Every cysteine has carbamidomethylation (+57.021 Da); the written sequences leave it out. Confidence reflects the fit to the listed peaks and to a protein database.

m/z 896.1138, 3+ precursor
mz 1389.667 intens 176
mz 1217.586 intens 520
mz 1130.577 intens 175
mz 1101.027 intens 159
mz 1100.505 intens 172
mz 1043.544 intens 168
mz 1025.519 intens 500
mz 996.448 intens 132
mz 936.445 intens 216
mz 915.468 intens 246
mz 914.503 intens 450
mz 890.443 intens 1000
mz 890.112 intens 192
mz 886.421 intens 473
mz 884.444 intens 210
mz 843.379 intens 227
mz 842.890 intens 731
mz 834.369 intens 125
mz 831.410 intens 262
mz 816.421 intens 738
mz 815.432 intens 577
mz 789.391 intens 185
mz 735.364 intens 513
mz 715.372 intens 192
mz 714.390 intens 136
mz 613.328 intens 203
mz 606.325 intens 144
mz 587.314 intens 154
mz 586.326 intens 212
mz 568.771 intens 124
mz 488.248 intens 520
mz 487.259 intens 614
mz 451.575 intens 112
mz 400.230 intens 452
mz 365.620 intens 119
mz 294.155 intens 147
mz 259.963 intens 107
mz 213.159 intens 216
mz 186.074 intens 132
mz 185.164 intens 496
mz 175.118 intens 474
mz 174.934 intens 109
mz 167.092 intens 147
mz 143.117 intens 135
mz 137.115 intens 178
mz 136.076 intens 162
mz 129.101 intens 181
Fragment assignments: 175.118 -> y1 | 185.164 -> a2 | 213.159 -> b2 | 400.230 -> y3 | 487.259 -> y4 | 586.326 -> y5 | 613.328 -> b5 | 714.390 -> y6 | 735.364 -> b14²⁺ | 815.432 -> y7 | 831.410 -> y16²⁺ | 890.112 -> precursor-H2O³⁺ | 890.443 -> precursor-NH3³⁺ | 914.503 -> y8 | 936.445 -> b18²⁺ | 1025.519 -> b9 | 1043.544 -> y9 | 1130.577 -> y10 | 1389.667 -> y13
Sequences that fit:
- VLEDRPLSDKGSGDSSQ[+0.9840]VTQVSPQR | very likely, 95%
- VLEDRPLSDKGSGDSSQVTQ[+0.9840]VSPQR | long shot, 5%
Modified residues: deamidation on Q17; Precursor mass error: -0.4 ppm; Intensity explained: 52%; Backbone bonds with an ion: 14 of 24; Protein match: Integrin beta-3 (ITGB3, P05106); Protein's organism: Homo sapiens

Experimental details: The sample originates from Homo sapiens. Recorded for this sample: material: primary proximal tubular epithelial cells; method: SILAC spike-in (heavy reference), Q Exactive. Fragmentation type: HCD.